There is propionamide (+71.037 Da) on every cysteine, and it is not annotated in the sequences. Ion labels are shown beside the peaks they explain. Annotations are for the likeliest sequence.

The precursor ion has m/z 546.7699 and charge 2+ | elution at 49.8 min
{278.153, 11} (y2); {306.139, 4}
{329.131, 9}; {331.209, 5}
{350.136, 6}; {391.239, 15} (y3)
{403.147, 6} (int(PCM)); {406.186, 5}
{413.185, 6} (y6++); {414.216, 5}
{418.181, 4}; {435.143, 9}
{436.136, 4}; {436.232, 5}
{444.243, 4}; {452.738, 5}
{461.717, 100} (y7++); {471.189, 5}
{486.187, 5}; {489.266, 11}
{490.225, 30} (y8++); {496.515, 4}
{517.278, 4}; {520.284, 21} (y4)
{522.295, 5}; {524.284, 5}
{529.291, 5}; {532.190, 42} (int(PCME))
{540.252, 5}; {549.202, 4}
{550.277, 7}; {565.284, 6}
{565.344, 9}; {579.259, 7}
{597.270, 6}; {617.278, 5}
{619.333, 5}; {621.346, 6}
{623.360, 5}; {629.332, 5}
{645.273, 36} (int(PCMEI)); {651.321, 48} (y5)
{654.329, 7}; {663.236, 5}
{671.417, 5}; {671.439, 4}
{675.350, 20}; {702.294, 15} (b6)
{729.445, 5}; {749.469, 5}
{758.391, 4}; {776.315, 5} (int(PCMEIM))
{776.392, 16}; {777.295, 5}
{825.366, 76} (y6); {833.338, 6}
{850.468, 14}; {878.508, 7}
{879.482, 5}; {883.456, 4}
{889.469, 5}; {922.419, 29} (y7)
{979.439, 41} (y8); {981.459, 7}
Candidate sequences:
1. LGPCMEIMK, 99%
Modified residues: only the fixed ones
Chemical formula: C46H81N11O13S3
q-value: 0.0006
From protein: cAMP-dependent protein kinase type II-beta regulatory subunit (PRKAR2B, P31323)
Location: 385-393
Taxon: Homo sapiens
Precursor neutral mass: 1091.525 Da

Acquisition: Organism of origin: Homo sapiens. Recorded for this sample: material: cerebral cortex; clinical group: chronic traumatic encephalopathy; extract: sarkosyl-insoluble fraction. The protease here was trypsin. Spectra were acquired on timsTOF Pro.